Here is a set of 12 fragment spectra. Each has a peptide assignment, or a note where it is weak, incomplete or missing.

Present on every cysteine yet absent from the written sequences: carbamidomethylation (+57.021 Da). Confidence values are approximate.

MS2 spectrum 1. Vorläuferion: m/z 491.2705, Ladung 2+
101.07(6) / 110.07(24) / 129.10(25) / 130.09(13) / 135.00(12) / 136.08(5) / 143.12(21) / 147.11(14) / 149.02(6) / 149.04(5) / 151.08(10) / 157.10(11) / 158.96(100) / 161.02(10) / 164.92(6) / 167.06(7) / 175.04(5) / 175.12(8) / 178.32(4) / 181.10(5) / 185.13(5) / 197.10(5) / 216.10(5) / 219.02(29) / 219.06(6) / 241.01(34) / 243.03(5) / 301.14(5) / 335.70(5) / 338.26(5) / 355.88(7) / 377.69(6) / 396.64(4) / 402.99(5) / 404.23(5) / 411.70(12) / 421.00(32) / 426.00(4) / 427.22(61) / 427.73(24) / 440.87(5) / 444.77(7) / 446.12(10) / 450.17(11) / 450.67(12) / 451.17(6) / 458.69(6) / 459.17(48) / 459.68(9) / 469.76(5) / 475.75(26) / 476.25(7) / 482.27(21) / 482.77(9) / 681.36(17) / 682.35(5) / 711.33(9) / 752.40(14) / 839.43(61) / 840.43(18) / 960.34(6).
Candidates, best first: no peptide assigned

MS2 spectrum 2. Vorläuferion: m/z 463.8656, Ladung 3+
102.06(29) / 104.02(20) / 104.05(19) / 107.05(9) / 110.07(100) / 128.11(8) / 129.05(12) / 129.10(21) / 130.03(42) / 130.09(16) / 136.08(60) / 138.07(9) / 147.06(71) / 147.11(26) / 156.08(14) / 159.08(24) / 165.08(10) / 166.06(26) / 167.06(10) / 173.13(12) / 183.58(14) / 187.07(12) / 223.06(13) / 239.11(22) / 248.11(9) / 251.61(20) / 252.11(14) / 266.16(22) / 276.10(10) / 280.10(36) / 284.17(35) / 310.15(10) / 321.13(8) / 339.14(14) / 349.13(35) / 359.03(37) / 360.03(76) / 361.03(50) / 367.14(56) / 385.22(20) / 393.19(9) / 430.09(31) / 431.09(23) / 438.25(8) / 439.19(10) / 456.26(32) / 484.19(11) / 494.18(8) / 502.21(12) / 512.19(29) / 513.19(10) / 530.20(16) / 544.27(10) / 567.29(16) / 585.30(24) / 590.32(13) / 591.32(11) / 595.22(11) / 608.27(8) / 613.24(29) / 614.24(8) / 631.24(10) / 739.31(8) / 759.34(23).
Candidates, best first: {"S[Phospho]KADLT[Phospho]EVTHK at M+1": "good, 95%"}
Molecular formula: C52H91N15O25P2 | Backbone bonds with an ion: 6 of 10 | Residues the ladder does not order: S1-A3, D4-L5, T6-E7
Fragment ions:
- immonium H, 110.07
- y1-H2O+, 129.10
- y1+, 147.06
- y2-H2O+, 266.16
- y2+, 284.17
- a3+, 339.14
- b3-H2O+, 349.13
- b3+, 367.14
- y3+, 385.22
- y4+, 484.19
- y8++, 512.19
- b5+, 595.22

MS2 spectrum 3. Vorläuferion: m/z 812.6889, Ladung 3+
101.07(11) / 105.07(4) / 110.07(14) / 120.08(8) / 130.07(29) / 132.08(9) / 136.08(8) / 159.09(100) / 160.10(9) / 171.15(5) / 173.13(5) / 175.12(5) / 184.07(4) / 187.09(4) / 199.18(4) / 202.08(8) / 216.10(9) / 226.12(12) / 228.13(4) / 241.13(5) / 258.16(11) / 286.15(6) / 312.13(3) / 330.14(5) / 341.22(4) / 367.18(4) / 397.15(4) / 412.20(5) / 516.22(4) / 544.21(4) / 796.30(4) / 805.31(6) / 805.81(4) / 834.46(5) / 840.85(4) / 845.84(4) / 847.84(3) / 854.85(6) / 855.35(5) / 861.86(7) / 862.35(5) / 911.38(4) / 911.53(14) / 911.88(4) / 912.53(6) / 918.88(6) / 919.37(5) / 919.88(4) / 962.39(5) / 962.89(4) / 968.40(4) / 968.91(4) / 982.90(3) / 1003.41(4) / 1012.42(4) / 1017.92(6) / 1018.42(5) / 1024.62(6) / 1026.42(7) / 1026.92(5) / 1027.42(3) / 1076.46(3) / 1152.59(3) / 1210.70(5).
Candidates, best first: no confident match

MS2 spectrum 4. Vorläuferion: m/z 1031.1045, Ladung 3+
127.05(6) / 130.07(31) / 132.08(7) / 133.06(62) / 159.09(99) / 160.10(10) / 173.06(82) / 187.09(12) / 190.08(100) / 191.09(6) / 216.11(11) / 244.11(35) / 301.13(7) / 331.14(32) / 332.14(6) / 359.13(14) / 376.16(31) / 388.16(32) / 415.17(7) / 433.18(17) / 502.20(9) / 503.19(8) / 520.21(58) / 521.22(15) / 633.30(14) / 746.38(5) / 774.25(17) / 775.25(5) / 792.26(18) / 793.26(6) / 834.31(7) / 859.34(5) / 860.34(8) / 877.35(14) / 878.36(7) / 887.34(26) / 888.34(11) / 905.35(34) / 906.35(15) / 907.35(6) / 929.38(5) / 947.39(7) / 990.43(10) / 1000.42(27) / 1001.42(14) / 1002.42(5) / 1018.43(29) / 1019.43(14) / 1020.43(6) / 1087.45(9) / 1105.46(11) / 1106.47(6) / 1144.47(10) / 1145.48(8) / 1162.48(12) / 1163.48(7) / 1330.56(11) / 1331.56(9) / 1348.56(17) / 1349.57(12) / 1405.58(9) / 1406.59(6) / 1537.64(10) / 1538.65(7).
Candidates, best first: unassigned

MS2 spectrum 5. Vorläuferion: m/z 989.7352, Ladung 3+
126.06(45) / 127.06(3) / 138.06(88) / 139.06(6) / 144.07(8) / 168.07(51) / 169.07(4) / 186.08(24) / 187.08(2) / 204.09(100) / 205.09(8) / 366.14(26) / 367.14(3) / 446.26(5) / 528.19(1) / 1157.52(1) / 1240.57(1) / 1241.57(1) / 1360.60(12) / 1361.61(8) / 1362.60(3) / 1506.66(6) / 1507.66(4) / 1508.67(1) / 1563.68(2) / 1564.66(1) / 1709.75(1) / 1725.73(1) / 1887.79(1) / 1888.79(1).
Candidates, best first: unassigned

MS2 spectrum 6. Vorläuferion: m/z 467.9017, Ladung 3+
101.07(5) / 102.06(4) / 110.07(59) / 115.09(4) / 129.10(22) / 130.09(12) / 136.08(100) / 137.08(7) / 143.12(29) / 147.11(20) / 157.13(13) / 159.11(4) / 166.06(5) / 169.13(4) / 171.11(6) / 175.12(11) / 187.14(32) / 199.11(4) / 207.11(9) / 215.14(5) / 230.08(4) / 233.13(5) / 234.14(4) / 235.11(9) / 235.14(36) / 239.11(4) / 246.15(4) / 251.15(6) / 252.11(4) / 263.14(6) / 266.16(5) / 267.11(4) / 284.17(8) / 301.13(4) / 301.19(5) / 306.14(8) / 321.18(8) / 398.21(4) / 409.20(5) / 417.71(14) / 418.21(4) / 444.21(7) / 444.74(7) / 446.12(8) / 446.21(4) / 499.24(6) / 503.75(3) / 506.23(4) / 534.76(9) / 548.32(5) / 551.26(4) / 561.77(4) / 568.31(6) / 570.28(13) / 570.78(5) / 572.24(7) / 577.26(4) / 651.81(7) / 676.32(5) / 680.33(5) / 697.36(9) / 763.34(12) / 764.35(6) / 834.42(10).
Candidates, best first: not identified

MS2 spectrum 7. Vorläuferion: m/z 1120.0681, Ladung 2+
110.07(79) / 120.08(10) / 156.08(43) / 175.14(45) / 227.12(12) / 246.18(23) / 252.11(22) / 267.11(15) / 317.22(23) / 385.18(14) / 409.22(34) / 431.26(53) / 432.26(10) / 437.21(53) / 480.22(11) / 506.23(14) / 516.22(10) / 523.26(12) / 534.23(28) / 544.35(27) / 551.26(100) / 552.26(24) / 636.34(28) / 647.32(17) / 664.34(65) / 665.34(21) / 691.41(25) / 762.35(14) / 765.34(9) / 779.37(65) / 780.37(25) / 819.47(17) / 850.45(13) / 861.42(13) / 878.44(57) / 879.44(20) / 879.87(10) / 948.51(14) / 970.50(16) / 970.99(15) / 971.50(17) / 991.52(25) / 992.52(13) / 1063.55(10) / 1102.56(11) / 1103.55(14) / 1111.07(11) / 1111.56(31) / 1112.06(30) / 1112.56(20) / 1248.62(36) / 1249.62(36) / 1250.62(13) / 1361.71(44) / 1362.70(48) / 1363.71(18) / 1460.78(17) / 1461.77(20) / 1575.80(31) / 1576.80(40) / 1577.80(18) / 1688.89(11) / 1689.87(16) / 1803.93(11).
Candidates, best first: unidentified

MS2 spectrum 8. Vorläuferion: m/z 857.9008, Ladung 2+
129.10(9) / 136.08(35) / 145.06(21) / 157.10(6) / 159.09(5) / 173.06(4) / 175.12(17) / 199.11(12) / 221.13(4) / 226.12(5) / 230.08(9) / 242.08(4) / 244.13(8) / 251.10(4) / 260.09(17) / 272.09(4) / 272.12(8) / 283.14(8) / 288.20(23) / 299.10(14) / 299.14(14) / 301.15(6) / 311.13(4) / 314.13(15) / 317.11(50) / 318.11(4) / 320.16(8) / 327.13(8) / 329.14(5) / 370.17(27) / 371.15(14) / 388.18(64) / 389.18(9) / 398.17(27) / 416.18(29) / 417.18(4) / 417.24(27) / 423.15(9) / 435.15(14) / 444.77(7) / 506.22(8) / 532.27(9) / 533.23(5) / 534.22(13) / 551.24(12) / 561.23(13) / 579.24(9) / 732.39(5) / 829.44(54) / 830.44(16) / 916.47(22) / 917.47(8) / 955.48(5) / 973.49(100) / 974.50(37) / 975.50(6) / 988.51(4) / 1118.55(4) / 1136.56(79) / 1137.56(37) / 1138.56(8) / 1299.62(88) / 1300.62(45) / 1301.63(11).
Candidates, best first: no confident match

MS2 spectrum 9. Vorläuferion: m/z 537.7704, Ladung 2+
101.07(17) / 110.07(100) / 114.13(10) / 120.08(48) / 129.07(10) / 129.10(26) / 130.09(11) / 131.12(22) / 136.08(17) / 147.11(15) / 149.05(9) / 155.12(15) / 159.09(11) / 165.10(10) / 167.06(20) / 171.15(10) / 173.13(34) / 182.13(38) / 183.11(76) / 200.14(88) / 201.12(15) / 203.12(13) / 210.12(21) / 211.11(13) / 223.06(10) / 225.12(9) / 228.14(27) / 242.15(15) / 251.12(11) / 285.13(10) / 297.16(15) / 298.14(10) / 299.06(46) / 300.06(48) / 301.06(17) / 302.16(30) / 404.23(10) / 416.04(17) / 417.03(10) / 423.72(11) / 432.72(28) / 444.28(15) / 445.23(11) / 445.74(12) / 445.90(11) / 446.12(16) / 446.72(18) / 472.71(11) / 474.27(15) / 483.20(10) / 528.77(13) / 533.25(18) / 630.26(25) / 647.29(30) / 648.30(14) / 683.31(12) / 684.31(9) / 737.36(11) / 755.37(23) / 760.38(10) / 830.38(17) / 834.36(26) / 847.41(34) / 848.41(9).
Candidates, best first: not identified

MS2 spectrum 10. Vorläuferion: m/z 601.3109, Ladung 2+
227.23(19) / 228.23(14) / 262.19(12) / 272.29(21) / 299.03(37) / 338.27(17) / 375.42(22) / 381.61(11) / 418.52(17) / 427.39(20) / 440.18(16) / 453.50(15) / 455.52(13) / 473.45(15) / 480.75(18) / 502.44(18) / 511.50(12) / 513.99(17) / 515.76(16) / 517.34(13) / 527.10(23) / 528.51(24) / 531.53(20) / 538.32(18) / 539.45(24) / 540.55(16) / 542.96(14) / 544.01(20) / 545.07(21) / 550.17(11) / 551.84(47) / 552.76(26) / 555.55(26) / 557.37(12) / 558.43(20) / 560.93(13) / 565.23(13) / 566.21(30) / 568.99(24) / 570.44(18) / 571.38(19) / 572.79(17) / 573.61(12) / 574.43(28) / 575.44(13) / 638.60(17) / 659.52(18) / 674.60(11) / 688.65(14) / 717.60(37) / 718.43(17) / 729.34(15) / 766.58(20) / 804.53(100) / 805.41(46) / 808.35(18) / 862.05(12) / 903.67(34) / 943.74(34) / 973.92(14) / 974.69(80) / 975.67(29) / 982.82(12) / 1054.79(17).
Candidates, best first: {"NLAVS[Phospho]PLSLHA": "good, 90%", "NLAVSPLS[Phospho]LHA": "speculative, 10%"}
Too few site-determining ions to place the modification firmly.
Molecular formula: C50H85N14O18P | Backbone bonds with an ion: 6 of 10 | Residues the ladder does not order: N1-L2, P6-L7, S8-L9, H10-A11
Fragment ions (first sequence):
- y2+, 227.23
- b3+, 299.03
- y4+, 427.39
- prec-H3PO4++, 551.84
- b5+, 565.23
- y7+, 804.53
- y7+ isotope, 805.41
- y8+, 903.67
- y9+, 974.69

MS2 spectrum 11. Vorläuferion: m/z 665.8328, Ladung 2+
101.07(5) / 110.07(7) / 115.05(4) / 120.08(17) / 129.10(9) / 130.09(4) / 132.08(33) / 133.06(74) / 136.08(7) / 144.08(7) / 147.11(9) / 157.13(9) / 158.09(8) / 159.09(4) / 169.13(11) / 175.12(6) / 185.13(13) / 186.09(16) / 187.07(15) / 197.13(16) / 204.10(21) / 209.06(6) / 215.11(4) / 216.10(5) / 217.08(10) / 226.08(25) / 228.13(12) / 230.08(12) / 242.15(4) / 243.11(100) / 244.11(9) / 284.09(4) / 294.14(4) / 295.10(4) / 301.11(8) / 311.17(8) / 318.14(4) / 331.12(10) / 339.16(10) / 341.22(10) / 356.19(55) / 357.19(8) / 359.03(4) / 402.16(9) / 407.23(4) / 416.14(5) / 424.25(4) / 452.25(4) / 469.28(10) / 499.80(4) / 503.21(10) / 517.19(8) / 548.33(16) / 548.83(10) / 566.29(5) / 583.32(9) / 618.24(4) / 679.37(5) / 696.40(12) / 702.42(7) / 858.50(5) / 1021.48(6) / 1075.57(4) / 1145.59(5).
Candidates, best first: no confident match

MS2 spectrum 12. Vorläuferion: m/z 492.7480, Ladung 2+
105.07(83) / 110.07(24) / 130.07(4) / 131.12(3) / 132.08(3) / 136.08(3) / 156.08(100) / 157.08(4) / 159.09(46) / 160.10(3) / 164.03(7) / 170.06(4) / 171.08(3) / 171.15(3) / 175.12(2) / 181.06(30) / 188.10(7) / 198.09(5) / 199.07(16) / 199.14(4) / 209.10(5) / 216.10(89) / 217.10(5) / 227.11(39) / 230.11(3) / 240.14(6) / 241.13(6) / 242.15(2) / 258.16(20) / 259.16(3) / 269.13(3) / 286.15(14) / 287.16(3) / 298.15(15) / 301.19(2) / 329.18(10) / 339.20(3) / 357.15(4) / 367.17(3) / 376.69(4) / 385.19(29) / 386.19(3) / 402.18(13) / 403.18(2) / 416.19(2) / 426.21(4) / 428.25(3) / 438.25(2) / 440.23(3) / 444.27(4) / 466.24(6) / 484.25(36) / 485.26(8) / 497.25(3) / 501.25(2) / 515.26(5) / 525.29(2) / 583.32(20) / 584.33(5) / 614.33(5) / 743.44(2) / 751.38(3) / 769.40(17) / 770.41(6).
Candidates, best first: unidentified

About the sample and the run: The sample was taken from Oryza sativa. MS/MS acquired on LTQ Orbitrap Velos. Fragment tolerance: 0.5 m/z.